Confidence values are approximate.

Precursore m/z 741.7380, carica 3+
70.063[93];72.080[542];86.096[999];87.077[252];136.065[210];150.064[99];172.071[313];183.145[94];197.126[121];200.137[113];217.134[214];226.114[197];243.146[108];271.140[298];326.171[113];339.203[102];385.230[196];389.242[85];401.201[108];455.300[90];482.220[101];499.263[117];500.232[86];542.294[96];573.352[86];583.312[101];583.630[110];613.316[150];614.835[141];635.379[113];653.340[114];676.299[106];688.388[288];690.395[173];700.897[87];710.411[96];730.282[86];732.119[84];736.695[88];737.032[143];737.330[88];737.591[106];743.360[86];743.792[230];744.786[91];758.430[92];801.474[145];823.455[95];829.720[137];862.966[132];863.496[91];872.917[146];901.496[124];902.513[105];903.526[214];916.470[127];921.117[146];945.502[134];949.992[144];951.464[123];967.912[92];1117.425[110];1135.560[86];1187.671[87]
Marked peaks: 389.242 -> y3 +LEK, 573.352 -> y5 +AL, 688.388 -> y6 +D, 801.474 -> y7 +L, 902.513 -> y8 +T, 1187.671 -> y11 +DGI, 172.071 -> b2 +GN, 271.140 -> b3 +V, 482.220 -> b5-NH3, 243.146 -> a3, 326.171 -> internal LDP, 401.201 -> internal TLDA, 70.063 -> Imm-P, 72.080 -> Imm-V, 86.096 -> Imm-L/I
Sequences that fit:
1. GNVLDPLDIVDGITLDALLEK (prob. 90%)
Modified residues: none
Chemical formula: C99H167N23O34
Monoisotopic mass: 2222.2046 Da
Precursor mass error: -5.6 ppm
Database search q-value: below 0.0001
Source protein: Valine--tRNA ligase (valS, Q88P76)
Residues: 557-577

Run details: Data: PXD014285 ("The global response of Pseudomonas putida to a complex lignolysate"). This one is from Pseudomonas putida KT2440. Sample conditions: strain: KT2440; material: cell pellet; time: 10 hours. Cleaved with trypsin. The instrument used was 6550 iFunnel Q-TOF LC/MS.